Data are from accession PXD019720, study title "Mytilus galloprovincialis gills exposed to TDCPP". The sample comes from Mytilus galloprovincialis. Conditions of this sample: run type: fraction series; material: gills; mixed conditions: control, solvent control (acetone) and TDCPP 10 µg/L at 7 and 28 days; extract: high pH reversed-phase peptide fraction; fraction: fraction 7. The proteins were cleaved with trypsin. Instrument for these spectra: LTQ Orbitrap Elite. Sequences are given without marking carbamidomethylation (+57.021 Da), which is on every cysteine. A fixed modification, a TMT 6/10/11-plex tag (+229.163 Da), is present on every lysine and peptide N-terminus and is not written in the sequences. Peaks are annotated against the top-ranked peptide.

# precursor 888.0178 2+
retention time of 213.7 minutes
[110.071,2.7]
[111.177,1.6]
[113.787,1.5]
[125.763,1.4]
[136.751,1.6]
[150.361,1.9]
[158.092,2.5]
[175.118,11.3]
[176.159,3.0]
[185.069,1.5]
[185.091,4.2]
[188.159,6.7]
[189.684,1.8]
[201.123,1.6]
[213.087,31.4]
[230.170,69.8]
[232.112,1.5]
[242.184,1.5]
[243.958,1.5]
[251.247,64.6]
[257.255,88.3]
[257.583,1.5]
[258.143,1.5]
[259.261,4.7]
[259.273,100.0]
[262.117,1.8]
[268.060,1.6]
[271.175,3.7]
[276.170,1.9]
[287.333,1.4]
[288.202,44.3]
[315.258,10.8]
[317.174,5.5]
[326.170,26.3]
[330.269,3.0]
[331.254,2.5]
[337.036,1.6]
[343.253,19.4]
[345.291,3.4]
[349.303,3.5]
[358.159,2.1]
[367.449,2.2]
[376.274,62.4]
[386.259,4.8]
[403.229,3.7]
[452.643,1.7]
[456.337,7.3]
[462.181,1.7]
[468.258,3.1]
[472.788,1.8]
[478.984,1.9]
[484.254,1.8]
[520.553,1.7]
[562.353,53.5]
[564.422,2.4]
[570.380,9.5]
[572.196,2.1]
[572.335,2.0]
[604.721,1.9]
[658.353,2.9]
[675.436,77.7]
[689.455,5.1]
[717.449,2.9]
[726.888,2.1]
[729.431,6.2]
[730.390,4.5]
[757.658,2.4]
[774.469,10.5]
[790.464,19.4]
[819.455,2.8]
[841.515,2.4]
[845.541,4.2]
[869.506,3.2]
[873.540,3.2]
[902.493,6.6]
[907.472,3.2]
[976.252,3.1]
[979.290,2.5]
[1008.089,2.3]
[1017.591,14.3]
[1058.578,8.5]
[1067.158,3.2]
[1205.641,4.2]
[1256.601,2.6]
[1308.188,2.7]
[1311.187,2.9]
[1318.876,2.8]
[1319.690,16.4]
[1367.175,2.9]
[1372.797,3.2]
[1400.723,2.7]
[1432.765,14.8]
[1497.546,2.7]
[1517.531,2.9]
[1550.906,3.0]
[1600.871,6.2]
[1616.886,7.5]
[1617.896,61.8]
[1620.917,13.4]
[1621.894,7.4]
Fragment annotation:
* 175.118 = y1 +R
* 288.202 = y2 +I
* 403.229 = y3 +D
* 902.493 = y8
* 1058.578 = y10 +GV
* 1205.641 = y11 +F
* 1319.690 = y12 +N
* 1432.765 = y13 +L
* 343.253 = b1 +L
* 456.337 = b2 +L
* 570.380 = b3 +N
* 717.449 = b4 +F
* 774.469 = b5 +G
* 873.540 = b6 +V
* 1017.591 = b8 +SG
* 1372.797 = b11 +LIE
* 158.092 = y1-NH3
* 271.175 = y2-NH3
* 315.258 = a1
* 689.455 = a4
* 845.541 = a6
* 230.170 = whole tag
Candidate: LLNFGVSGLIEDIR (99%)
Modifications: only the fixed ones
Molecular formula: C78[13C]4H136N19[15N]O23
Theoretical neutral mass: 1774.0192 Da
Precursor mass error: +1.1 ppm
Matched intensity: 26%
Backbone bonds with an ion: 10 of 13
From protein: PFL domain-containing protein (MGAL_10B084225, A0A8B6H7L8)
Taxon: Mytilus galloprovincialis
Measured neutral mass: 1774.021 Da
Residues whose order the peaks leave open: S7-G8, L9-E11